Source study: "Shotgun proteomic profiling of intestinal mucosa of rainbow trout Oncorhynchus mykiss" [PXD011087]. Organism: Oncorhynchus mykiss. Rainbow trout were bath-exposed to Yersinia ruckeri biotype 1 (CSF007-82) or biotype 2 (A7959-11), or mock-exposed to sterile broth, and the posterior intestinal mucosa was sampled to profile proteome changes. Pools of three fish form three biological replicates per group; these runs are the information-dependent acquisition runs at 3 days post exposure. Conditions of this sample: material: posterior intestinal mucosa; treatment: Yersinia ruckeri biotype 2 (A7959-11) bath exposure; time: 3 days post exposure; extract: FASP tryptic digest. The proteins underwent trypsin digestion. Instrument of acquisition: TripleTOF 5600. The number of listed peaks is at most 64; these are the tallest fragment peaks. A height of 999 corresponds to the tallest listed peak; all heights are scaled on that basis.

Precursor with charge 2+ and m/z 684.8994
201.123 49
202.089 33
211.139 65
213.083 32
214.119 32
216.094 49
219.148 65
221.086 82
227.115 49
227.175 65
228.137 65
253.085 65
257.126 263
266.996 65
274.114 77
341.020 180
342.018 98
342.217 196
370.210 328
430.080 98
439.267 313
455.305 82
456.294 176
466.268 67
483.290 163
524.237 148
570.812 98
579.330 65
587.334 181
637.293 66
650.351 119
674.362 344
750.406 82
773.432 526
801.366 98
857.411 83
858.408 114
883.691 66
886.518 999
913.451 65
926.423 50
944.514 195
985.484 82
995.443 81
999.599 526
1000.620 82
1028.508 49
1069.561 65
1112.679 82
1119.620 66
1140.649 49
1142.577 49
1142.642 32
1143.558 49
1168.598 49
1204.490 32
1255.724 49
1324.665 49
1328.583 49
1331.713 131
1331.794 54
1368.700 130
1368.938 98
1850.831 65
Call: AANLIIVSMPIAR
Confidence: 0.90
Not ruled out: none
Chemical formula: C61H109N17O16S
Explained intensity: 53%
Backbone bonds with an ion: 7 of 12
Observed mass: 1367.784 Da
Fragment annotation:
201.123 49 none
202.089 33 none
211.139 65 none
213.083 32 none
214.119 32 none
216.094 49 none
219.148 65 none
221.086 82 none
227.115 49 none
227.175 65 int. LI
228.137 65 none
253.085 65 none
257.126 263 b3
266.996 65 none
274.114 77 none
341.020 180 none
342.018 98 none
342.217 196 y3-NH3
370.210 328 b4
430.080 98 none
439.267 313 y4-NH3
455.305 82 none
456.294 176 y4
466.268 67 b5-NH3
483.290 163 b5
524.237 148 none
570.812 98 none
579.330 65 none
587.334 181 y5
637.293 66 none
650.351 119 none
674.362 344 y6
750.406 82 none
773.432 526 y7
801.366 98 none
857.411 83 none
858.408 114 none
883.691 66 none
886.518 999 y8
913.451 65 none
926.423 50 none
944.514 195 none
985.484 82 none
995.443 81 none
999.599 526 y9
1000.620 82 none
1028.508 49 none
1069.561 65 none
1112.679 82 y10
1119.620 66 none
1140.649 49 none
1142.577 49 none
1142.642 32 none
1143.558 49 none
1168.598 49 none
1204.490 32 none
1255.724 49 none
1324.665 49 none
1328.583 49 none
1331.713 131 none
1331.794 54 none
1368.700 130 none
1368.938 98 none
1850.831 65 none